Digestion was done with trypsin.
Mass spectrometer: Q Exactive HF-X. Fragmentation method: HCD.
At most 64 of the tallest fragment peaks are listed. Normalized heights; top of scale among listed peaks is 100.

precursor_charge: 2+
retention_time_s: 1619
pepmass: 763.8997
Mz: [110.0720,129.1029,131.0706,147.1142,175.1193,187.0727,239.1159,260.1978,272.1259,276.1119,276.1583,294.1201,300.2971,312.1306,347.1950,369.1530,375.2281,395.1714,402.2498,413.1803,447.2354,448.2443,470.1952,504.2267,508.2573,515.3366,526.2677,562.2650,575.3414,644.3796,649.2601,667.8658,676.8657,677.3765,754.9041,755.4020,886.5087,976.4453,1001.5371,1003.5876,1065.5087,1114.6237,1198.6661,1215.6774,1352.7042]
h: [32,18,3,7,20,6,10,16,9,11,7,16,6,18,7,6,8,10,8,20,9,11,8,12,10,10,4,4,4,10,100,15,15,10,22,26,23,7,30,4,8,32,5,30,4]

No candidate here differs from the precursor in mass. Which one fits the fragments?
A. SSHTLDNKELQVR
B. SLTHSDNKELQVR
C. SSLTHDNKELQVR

Option A. Series b and y, matched ions: 13 for A, 8 for B and 9 for C.

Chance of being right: 99%
What each peak is: 110.0720 (imm H) | 1114.6237 (y9) | 1001.5371 (y8) | 1215.6774 (y10) | 755.4020 (p-NH3++) | 886.5087 (y7) | 754.9041 (p-H2O++) | 175.1193 (y1) | 413.1803 (b4) | 312.1306 (b3) | 294.1201 (b3-H2O) | 676.8657 (y11++) | 667.8658 (y11-H2O++) | 644.3796 (y5) | 239.1159 (int. HT) | 508.2573 (b5-H2O) | 515.3366 (y4) | 395.1714 (b4-H2O) | 402.2498 (y3) | 1198.6661 (y10-NH3) | 1352.7042 (b12) | 526.2677 (b5)